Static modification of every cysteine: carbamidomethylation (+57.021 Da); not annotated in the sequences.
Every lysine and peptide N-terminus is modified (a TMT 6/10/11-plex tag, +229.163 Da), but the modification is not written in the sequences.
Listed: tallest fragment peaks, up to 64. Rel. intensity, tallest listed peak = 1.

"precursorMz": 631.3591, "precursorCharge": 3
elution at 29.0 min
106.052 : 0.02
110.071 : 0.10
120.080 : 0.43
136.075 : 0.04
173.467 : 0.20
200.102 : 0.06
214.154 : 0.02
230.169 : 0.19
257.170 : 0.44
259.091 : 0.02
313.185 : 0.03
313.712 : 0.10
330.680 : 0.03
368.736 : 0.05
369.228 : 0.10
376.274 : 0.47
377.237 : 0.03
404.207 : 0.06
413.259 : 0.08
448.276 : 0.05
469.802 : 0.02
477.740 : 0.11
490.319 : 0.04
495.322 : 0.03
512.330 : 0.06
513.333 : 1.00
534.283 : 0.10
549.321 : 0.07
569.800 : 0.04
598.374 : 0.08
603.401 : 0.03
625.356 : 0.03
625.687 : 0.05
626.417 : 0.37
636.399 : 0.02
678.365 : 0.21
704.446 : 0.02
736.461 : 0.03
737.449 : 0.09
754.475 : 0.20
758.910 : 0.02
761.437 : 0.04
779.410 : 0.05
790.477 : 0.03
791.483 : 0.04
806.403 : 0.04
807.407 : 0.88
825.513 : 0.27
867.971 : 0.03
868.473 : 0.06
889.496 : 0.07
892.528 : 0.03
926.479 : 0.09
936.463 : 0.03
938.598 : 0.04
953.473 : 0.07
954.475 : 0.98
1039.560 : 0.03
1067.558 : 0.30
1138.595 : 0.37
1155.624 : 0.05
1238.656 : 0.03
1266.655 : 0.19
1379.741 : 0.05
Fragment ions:
376.274  y(1)+ +K
513.333  y(2)+ +H
257.170  y(2)++
626.417  y(3)+ +I
313.712  y(3)++
754.475  y(4)+ +Q
825.513  y(5)+ +A
413.259  y(5)++
938.598  y(6)+ +L
469.802  y(6)++
377.237  b(1)+ +F
448.276  b(2)+ +A
549.321  b(3)+ +T
678.365  b(4)+ +E
807.407  b(5)+ +E
954.475  b(6)+ +F
1067.558  b(7)+ +L
1138.595  b(8)+ +A
1266.655  b(9)+ +Q
1379.741  b(10)+ +I
495.322  y(2)-H2O+
736.461  y(4)-H2O+
737.449  y(4)-NH3+
369.228  y(4)-NH3++
936.463  b(6)-H2O+
779.410  a(5)+
926.479  a(6)+
1039.560  a(7)+
1238.656  a(9)+
625.356  prec-H2O+++
625.687  prec-NH3+++
200.102  internal-AQ
259.091  internal-EE
313.185  internal-LAQ
110.071  immonium H
120.080  immonium F
230.169  tag ion
Best hit: FATEEFLAQIHK
Est. probability: 0.99
Other contenders: none found
Mods: only the fixed ones | Formula: C83[13C]8H140N18[15N]2O23 | Monoisotopic mass: 1891.0609 Da | Precursor error: -2.9 ppm | Explained intensity: 84% | Backbone bonds with an ion: 11 of 11 | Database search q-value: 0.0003 | Protein match: Geranylgeranyl pyrophosphate synthetase (GGPP synthetase)-like protein (CTHT_0051360, G0SDD1) | Location: 120-131 | Precursor neutral mass: 1891.055 Da | Order taken from the database: none
Another precursor seems to contribute: SAPLYQLTSTLNK [z=3] - y(2)+ 490.319, b(4)+ 598.374, y(3)+ 603.401, y(4)+ 704.446, b(5)+ 761.437, y(5)+ 791.483, b(6)+ 889.496, y(6)+ 892.528

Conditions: The biological material was derived from Thermochaetoides thermophila. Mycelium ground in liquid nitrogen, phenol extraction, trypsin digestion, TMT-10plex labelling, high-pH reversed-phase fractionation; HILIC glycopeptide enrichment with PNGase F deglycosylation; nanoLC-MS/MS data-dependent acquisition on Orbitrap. Experimental condition: strain: CGMCC 3.17990; material: mycelium; medium: CCM medium; time: 3 days growth; temperature: 30, 50 and 55 °C mixed in one TMT set; fraction: 11. Digest: trypsin. Fragmentation by HCD; spectra measured on Q Exactive Plus.